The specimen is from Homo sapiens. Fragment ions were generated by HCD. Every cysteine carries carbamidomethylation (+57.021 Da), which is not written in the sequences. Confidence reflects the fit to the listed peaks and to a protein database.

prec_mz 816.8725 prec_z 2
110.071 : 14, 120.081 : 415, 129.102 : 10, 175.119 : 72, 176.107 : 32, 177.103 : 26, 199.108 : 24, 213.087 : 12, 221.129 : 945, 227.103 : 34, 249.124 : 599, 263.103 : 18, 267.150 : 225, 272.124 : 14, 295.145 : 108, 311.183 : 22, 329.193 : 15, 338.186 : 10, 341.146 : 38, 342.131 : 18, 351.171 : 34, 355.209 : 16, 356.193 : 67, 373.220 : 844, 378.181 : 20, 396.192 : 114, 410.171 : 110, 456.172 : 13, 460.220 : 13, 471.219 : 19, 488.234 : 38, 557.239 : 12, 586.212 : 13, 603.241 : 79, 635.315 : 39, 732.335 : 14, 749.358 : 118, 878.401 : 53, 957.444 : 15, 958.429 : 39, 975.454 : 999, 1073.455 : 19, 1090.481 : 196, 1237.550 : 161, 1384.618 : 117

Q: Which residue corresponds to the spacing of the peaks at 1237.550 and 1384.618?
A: Delta = 147.068; match: phenylalanine (F) (residue mass 147.068).

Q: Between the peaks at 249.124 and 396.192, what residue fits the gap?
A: A gap of 147.068 fits phenylalanine (F), residue mass 147.068.

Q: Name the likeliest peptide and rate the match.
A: TFFFDPENFDPTR, very high, 99%

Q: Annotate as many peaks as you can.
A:
* 120.081 = immonium F
* 175.119 = y1
* 199.108 = int. PT
* 213.087 = int. DP
* 221.129 = a2
* 227.103 = int. PE
* 249.124 = b2
* 263.103 = int. FD
* 267.150 = int. FF-CO
* 295.145 = int. FF
* 341.146 = int. PEN
* 342.131 = int. DPE
* 355.209 = y3-H2O
* 356.193 = y3-NH3
* 373.220 = y3
* 378.181 = b3-H2O
* 396.192 = b3
* 410.171 = int. FFD
* 456.172 = int. DPEN
* 471.219 = y4-NH3
* 488.234 = y8^2+
* 557.239 = int. FFFD
* 603.241 = int. PENFD
* 635.315 = y5
* 732.335 = y6-NH3
* 749.358 = y6
* 878.401 = y7
* 957.444 = y8-H2O
* 958.429 = y8-NH3
* 975.454 = y8
* 1073.455 = y9-NH3
* 1090.481 = y9
* 1237.550 = y10
* 1384.618 = y11

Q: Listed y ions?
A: y1, y3, y5, y6, y7, y8, y9, y10 and y11.

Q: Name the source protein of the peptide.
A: Cholesterol side-chain cleavage enzyme, mitochondrial (CYP11A1, P05108), residues 427 to 439.